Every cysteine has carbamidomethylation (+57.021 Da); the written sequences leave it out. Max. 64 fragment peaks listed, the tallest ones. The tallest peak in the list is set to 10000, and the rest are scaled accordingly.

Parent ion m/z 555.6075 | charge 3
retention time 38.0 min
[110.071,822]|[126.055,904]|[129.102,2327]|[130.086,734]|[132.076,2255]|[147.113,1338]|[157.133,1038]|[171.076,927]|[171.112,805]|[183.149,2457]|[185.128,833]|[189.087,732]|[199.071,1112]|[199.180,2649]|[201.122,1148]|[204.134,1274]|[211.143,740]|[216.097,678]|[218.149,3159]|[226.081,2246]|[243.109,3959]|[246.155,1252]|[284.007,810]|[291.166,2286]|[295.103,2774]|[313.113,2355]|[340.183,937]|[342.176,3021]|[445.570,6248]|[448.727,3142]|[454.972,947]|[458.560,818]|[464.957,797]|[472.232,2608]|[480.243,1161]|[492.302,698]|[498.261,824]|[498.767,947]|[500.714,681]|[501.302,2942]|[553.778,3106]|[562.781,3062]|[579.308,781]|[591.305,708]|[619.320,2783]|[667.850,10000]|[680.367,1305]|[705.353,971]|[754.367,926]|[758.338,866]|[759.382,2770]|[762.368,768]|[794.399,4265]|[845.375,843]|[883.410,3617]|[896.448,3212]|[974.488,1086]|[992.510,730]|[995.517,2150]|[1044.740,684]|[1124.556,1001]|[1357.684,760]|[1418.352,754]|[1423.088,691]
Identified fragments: 147.11 -> y1 +K, 204.13 -> y2 +G, 291.17 -> y3 +S, 501.30 -> y5 +PL, 759.38 -> y7 +EE, 896.45 -> y8 +H, 448.73 -> y8(2+), 995.52 -> y9 +V, 498.26 -> y9(2+), 1124.56 -> y10 +E, 562.78 -> y10(2+), 619.32 -> y11(2+) +L, 667.85 -> y12(2+) +P, 445.57 -> y12(3+), 129.10 -> y1-H2O, 130.09 -> y1-NH3, 553.78 -> y10-H2O(2+), 199.07 -> b2-H2O, 313.11 -> b3-H2O, 189.09 -> a2, 705.35 -> internal PLEVHE, 110.07 -> imm H, 498.77 -> y9(2+) iso1
Sequence: ESNPLEVHEEPLSGK (confident)
Modified residues: none
Molecular formula: C71H113N19O27
Share of listed intensity explained: 49%
Bond coverage: 10 of 14
Protein match: Raftlin (RFTN1, Q14699)
Protein positions: 262-276
Taxon: Homo sapiens
Measured neutral mass: 1663.801 Da
Residues the ladder does not order: E1-N3, P11-L12

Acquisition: Source organism: Homo sapiens. Peptide fragmentation: HCD.